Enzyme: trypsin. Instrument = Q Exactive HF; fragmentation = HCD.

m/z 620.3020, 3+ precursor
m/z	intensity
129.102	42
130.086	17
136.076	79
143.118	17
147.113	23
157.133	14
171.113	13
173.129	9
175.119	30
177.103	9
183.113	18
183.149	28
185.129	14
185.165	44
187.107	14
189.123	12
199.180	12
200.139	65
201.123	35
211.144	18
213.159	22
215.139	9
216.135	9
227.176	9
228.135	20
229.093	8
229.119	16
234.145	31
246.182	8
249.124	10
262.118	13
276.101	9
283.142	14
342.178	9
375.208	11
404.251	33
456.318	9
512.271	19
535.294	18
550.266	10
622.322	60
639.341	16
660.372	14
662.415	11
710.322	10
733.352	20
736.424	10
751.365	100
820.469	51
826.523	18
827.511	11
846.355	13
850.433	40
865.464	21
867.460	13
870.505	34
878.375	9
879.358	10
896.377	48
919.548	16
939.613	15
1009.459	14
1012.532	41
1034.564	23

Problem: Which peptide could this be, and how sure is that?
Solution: IGYNFDADLVESMGLSK, 99%

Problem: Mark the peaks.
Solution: y1-H2O at 129.102, y1-NH3 at 130.086, immonium Y at 136.076, a2 at 143.118, y1 at 147.113, b2 at 171.113, y2-H2O at 216.135, y2 at 234.145, int. SMG at 276.101, y4 at 404.251, y5 at 535.294, y6 at 622.322, b6 at 710.322, y7-H2O at 733.352, y7 at 751.365, y8 at 850.433, b8-H2O at 878.375, b8-NH3 at 879.358, b8 at 896.377, b9 at 1009.459